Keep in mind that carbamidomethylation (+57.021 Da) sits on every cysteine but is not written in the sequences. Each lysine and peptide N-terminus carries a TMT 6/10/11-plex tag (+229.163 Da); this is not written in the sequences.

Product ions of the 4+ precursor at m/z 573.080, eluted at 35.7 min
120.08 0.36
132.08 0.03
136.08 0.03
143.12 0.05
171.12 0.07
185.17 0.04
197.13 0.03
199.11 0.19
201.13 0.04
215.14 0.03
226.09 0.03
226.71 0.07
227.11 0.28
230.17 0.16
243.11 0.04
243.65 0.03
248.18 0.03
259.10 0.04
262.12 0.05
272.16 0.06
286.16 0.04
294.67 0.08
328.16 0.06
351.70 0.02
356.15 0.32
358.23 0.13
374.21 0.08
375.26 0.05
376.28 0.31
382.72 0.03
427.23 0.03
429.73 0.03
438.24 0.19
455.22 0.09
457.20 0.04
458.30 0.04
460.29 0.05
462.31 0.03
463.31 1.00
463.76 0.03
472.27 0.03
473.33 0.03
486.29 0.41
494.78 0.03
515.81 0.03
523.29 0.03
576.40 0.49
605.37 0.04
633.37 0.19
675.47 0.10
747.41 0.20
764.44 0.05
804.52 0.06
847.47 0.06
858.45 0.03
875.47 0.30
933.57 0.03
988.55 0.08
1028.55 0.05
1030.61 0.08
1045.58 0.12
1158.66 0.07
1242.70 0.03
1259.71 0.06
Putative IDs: {"QQFNQIGLTPEEVISK": "99%"}
Modified residues: only the fixed ones | Intensity explained: 84% | Backbone bonds with an ion: 15 of 15 | Residues the ladder does not order: none
Fragment assignments: 376.28 is y1, 463.31 is y2, 576.40 is y3, 675.47 is y4, 804.52 is y5, 933.57 is y6, 1030.61 is y7, 515.81 is y7^2+, 358.23 is b1, 486.29 is b2, 633.37 is b3, 747.41 is b4, 875.47 is b5, 988.55 is b6, 1045.58 is b7, 1158.66 is b8, 1259.71 is b9, 858.45 is b5-NH3, 1028.55 is b7-NH3, 1242.70 is b9-NH3, 458.30 is a2, 605.37 is a3, 847.47 is a5, 143.12 is IG-CO internal, 171.12 is IG internal, 197.13 is LT-H2O internal, 199.11 is TP internal, 201.13 is IS internal, 215.14 is LT internal, 227.11 is PE internal, 243.11 is NQ internal, 259.10 is EE internal, 262.12 is FN internal, 272.16 is GLT internal, 328.16 is TPE internal, 356.15 is PEE internal, 455.22 is PEEV internal, 457.20 is TPEE internal, 120.08 is F immonium, 230.17 is intact tag

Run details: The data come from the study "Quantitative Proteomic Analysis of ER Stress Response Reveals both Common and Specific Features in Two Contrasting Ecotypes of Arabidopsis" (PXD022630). Derived from Arabidopsis thaliana. The study compares the proteome response to endoplasmic reticulum stress, induced by tunicamycin, in seedlings of two Arabidopsis ecotypes (Col and Ler) differing in stress sensitivity, with a bzip28 bzip60 double mutant in the Col background as a further control. Untreated and treated seedlings were analysed in three biological replicates using TMT isobaric labelling, so each run holds a mix of conditions. Recorded for this sample: material: whole seedlings. Protein digestion was performed with trypsin. Note that the data were acquired on Q Exactive with HCD fragmentation.